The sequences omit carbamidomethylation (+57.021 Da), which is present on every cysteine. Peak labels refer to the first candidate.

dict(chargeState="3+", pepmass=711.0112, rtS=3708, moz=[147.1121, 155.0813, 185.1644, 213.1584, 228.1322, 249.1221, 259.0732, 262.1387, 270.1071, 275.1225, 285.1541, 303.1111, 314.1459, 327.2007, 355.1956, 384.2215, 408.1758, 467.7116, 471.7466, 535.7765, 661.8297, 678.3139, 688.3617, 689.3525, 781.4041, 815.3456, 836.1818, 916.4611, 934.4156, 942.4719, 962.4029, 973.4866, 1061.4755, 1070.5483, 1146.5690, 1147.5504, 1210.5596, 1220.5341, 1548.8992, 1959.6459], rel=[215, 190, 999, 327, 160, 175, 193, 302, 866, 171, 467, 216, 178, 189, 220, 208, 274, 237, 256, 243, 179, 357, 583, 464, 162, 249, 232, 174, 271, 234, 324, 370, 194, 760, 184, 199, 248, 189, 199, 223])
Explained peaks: 147.1121 is y1 | 228.1322 is int(IGG) | 262.1387 is y2 | 270.1071 is int(PGD) | 314.1459 is int(GGQA) | 408.1758 is b6++ | 535.7765 is y11++ | 688.3617 is y7 | 815.3456 is b6 | 916.4611 is y9 | 934.4156 is a7 | 962.4029 is b7 | 973.4866 is y10 | 1061.4755 is b8 | 1070.5483 is y11
Rank 1: YHHTFEFVPGDIGGQAIDK (prob. 90%)
Calculated monoisotopic mass: 2130.0171 Da
Matched intensity: 43%
Bond coverage: 8 of 18
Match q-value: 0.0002
From protein: 3-isopropylmalate dehydrogenase (leuB, A0A0K2G8M7)
Residues: 32-50
Organism: Nitrospira moscoviensis
Measured neutral mass: 2130.012 Da

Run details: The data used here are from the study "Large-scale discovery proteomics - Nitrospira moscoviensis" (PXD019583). The sample was taken from Nitrospira moscoviensis. Conditions of this sample: run type: fraction series; strain: M-1; genome: NZ_CP011801.1; material: cells; medium: NOB mineral salts medium with nitrite; setting: membrane bioreactor, steady state; extract: soluble protein fraction, high pH reversed-phase fractionated; fraction: high pH fraction 5. The sample was digested using trypsin. Recorded on Q Exactive.